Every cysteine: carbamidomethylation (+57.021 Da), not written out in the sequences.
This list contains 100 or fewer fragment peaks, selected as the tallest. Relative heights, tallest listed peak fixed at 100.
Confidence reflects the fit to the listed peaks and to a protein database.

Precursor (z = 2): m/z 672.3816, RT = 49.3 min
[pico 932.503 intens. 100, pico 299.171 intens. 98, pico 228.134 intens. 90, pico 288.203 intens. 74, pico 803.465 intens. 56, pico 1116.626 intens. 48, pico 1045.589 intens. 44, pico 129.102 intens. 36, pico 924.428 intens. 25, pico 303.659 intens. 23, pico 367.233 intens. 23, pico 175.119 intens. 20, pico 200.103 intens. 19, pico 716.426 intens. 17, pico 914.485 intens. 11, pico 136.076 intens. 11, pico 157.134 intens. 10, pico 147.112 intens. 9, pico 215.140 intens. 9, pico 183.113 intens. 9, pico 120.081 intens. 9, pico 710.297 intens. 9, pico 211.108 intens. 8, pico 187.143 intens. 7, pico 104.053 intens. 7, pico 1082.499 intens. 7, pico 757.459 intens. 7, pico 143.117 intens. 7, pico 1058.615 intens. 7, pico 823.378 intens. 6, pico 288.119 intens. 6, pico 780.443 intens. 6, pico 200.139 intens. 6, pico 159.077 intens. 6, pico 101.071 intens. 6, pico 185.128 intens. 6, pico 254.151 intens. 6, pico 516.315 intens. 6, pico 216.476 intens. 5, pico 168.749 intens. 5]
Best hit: LNAIESSLLDLR (near certain)
Calculated mass: 1342.7456 Da | Precursor mass error: +2.2 ppm | Intensity explained: 67% | Cleavages seen: 8 of 11 | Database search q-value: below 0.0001 | Measured neutral mass: 1342.749 Da | Order not fixed by the main ion series: L1-N2, S7-L8, L9-D10
Fragment ions:
ion	m/z
internal-AI-CO	157.134
y1	175.119
internal-AI	185.128
a2	200.139
b2-NH3	211.108
b2	228.134
y2	288.203
b3	299.171
y4	516.315
y6	716.426
y7	803.465
y8	932.503
y9	1045.589
y10	1116.626

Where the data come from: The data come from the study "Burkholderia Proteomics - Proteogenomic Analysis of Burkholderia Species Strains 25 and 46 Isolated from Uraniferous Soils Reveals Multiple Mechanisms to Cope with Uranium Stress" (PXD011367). The sample under study is from Burkholderia sp. H5.7(2011). Sample conditions: strain: SRS-46; genome: SAMN08567954; material: cells; treatment: uranyl nitrate; dose: 1000 µM uranium; time: 1 day; medium: 4 M medium with 0.04% yeast extract. For digestion, trypsin was used. Spectra from Q Exactive.